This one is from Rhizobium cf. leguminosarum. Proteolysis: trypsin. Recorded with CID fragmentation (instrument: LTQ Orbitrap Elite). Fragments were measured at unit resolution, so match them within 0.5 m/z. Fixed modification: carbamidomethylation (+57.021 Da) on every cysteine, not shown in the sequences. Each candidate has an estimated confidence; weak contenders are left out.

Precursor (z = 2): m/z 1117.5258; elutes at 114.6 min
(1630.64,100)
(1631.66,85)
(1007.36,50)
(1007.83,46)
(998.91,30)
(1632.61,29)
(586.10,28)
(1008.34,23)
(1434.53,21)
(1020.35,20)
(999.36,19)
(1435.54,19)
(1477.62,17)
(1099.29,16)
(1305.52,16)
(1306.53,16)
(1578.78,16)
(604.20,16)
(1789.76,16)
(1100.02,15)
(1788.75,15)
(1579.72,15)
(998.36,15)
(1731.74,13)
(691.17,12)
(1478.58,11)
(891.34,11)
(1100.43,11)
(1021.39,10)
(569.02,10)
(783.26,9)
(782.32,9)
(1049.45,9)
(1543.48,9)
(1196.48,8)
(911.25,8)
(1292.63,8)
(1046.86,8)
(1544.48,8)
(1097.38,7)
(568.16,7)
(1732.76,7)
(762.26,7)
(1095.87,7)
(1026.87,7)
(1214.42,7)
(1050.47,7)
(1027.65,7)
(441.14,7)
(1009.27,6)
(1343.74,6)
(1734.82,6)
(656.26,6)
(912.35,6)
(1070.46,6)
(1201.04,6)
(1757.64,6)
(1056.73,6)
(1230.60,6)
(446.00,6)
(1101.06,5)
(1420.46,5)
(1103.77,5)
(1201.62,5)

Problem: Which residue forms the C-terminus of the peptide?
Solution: K = lysine.

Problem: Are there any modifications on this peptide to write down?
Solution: No.

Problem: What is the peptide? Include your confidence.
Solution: YGPQGTPVEWVEEASYFFK (prob. 99%)

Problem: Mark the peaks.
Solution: 441.14 y3; 446.00 b4; 586.10 b6-H2O; 604.20 b6 or y4; 691.17 y5; 762.26 y6; 782.32 b8-H2O; 783.26 b8-NH3; 891.34 y7; 911.25 b9-H2O; 998.36 y17-H2O²⁺; 1007.36 y17²⁺; 1020.35 y8; 1021.39 y8 13C; 1026.87 y18-H2O²⁺; 1097.38 b10-H2O; 1196.48 b11-H2O; 1214.42 b11; 1305.52 y10; 1306.53 y10 13C; 1434.53 y11; 1435.54 y11 13C; 1543.48 b14; 1544.48 b14 13C; 1630.64 y13; 1631.66 y13 13C; 1731.74 y14; 1732.76 y14 13C; 1788.75 y15; 1789.76 y15 13C

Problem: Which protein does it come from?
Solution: Methionine--tRNA ligase (metG, A0A154IC96, Rhizobium leguminosarum), residues 150 to 168; the same sequence is also encoded elsewhere (other genes: 1).